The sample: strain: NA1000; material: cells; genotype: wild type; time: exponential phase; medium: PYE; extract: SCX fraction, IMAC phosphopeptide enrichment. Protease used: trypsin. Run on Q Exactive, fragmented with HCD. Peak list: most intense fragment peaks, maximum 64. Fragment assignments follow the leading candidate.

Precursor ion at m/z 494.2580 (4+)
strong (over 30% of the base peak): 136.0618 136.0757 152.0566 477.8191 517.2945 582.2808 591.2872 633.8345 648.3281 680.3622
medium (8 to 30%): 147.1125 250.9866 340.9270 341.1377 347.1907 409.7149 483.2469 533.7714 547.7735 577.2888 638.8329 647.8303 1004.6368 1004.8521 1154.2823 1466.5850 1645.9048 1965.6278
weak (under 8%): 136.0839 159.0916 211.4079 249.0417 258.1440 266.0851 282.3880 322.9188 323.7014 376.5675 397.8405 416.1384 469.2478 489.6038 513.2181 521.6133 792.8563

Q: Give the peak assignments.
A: 147.11 (y1); 347.19 (y3); 517.29 (y5); 680.36 (y6); 409.71 (b7^2); 483.25 (b8^2); 547.77 (b9^2); 591.29 (b10^2); 647.83 (b11^2); 258.14 (y2-18); 582.28 (b10-18^2); 638.83 (b11-18^2); 136.08 (immonium Y)

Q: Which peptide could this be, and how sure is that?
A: {"RGFTRAEFESLYGLAEK": "99%"}

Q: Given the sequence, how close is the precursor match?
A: +1.1 ppm, based on a calculated m/z of 494.2574.